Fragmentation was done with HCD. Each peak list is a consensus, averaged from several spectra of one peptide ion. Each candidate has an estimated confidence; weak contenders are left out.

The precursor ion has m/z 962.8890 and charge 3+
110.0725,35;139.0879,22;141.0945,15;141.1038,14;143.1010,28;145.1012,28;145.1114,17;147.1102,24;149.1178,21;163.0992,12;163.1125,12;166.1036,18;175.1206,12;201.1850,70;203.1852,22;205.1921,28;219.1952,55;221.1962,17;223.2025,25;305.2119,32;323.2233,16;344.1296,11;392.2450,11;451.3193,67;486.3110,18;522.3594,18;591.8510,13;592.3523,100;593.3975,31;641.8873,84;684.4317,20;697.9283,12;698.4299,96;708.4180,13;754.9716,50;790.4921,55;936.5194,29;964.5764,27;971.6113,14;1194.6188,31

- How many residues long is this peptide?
  Number of residues: 20.

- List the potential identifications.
  (+304.21)-SFK(+304.21)PDVIIALGGGSPMDAAK(+304.21)
Assignment confidence: 99%
Could also be: none in contention

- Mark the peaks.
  {"y_1": 451.3193, "y_2": 522.3594, "y_3": 593.3975, "y_4": 708.4180, "y_6": 936.5194, "y_10": 1194.6188, "b_1": 392.2450, "b_3": 971.6113, "b_3++": 486.3110, "b_5++": 592.3523, "b_6++": 641.8873, "b_7++": 698.4299, "b_8++": 754.9716, "b_9++": 790.4921, "internal-PMD": 344.1296, "whole tag": 305.2119}

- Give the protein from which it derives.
  Bifunctional aldehyde-alcohol dehydrogenase AdhE (adhE, P0A9Q7), residues 534 to 553.

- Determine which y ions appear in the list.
  y1, y2, y3, y4, y6 and y10.